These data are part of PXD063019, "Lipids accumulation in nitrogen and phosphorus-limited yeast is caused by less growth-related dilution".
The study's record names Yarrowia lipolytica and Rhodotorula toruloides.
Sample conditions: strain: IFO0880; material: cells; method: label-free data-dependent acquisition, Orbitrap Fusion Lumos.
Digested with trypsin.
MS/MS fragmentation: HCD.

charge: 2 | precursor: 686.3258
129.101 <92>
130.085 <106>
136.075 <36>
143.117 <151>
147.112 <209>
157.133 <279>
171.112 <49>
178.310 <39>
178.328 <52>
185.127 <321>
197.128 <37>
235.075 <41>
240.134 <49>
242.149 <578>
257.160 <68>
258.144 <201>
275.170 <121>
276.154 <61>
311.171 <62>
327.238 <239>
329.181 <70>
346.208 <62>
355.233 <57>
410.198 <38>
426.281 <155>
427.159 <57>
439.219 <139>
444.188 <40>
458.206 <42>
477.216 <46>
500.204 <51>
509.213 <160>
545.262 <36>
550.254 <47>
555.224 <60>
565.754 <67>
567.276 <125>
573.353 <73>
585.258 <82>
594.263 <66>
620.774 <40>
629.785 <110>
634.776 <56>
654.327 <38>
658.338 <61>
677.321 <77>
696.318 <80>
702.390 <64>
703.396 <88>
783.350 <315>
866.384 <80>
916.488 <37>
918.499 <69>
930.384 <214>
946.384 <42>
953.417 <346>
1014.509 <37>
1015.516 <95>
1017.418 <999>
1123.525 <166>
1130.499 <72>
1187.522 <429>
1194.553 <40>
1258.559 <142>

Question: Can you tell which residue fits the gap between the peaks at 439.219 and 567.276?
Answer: For a gap of 128.057, the match is glutamine (Q), with residue mass 128.059.

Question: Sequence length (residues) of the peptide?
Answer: Number of residues: 12.

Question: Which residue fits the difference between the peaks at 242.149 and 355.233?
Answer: For a gap of 113.084, the match is leucine or isoleucine (L/I), with residue mass 113.084.

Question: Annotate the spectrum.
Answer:
147.112 → y1 +K
276.154 → y2 +E
439.219 → y3 +Y
567.276 → y4 +Q
696.318 → y5 +E
783.350 → y6 +S
930.384 → y7 +M(+15.99)
1017.418 → y8 +S
509.213 → y8 2+
1130.499 → y9 +L
565.754 → y9 2+
1187.522 → y10 +G
594.263 → y10 2+
1258.559 → y11 +A
629.785 → y11 2+
185.127 → b2 +LA
242.149 → b3 +G
355.233 → b4 +L
129.101 → y1-H2O
130.085 → y1-NH3
258.144 → y2-H2O
550.254 → y4-NH3
866.384 → y7-CH4SO
953.417 → y8-CH4SO
477.216 → y8-CH4SO 2+
500.204 → y8-H2O 2+
1123.525 → y10-CH4SO
585.258 → y10-H2O 2+
1194.553 → y11-CH4SO
620.774 → y11-H2O 2+
157.133 → a2
327.238 → a4
654.327 → p-CH4SO 2+
677.321 → p-H2O 2+
143.117 → internal GL-CO
171.112 → internal GL
235.075 → internal SM(+15.99)
329.181 → internal AGLS
136.075 → imm(Y)

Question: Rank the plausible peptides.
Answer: LAGLSM(+15.99)SEQYEK
ID confidence: very high, 99%

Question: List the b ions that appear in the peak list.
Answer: b2, b3 and b4.

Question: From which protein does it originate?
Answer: Integral membrane protein (Rt10032_c09g3839, A0A511KHH3, Rhodotorula toruloides), residues 234 to 245; it is shared, with other genes numbering 1.

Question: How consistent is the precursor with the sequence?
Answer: Theory gives m/z 686.3267; the error is then -1.3 ppm.